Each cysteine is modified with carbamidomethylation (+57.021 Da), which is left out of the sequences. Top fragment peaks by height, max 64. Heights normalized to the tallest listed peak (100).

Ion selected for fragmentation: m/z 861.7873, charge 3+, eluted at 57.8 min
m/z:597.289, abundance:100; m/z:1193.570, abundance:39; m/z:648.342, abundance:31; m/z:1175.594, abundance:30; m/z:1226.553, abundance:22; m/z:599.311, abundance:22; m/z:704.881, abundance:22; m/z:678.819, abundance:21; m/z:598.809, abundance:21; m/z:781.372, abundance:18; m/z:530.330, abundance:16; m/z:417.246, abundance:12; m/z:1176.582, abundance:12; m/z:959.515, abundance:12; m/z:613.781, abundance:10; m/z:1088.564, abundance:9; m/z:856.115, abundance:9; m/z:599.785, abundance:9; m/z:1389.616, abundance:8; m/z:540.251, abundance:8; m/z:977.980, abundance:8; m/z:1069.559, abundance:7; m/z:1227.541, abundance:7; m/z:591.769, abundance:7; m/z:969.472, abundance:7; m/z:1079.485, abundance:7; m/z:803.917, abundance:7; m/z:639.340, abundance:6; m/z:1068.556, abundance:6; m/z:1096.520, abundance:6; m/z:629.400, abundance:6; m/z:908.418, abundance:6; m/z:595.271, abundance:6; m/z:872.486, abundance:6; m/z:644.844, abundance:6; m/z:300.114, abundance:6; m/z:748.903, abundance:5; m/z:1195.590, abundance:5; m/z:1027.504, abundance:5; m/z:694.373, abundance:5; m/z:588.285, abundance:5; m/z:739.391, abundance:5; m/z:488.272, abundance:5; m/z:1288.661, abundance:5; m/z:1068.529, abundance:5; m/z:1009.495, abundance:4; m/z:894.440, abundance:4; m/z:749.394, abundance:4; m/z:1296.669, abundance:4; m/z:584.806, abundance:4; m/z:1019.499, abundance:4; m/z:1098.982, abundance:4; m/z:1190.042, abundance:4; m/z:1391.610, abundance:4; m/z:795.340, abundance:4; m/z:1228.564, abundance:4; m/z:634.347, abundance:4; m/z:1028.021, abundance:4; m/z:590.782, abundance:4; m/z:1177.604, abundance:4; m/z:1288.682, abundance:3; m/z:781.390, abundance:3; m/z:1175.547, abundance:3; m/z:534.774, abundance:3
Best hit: TFEIHGQGVVQVLSESNEVLLER (99%)
Mods: none
Molecular formula: C113H183N31O38
Error: +2.3 ppm
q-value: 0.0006
Protein's organism: Candidatus Lokiarchaeum
Precursor neutral mass: 2582.340 Da
Annotation: 417.246 y3 | 530.330 y4 | 534.774 b10++ | 598.809 b11++ | 599.311 b11++ 13C | 629.400 y5 | 639.340 b12-H2O++ | 644.844 y11++ | 648.342 b12++ | 694.373 y12++ | 704.881 b13++ | 739.391 b14-H2O++ | 749.394 y13-H2O++ | 803.917 b15-H2O++ | 856.115 prec-NH3+++ | 872.486 y7 | 959.515 y8 | 969.472 b9 | 977.980 b18++ | 1027.504 b19++ | 1068.556 b10 | 1069.559 b10 13C | 1088.564 y9 | 1175.594 y10 | 1288.682 y11

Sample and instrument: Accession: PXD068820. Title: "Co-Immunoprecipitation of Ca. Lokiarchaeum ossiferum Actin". Derived from Candidatus Lokiarchaeum ossiferum. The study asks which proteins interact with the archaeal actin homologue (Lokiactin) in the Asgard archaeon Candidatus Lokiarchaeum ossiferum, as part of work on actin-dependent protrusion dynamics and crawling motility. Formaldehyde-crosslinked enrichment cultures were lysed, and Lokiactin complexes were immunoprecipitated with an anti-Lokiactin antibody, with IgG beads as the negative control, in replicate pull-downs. Sample conditions: material: formaldehyde-crosslinked cell lysate; treatment: anti-Lokiactin antibody pull-down; extract: immunoprecipitation, on-bead digest. For digestion, trypsin was used. Spectra were acquired on timsTOF HT.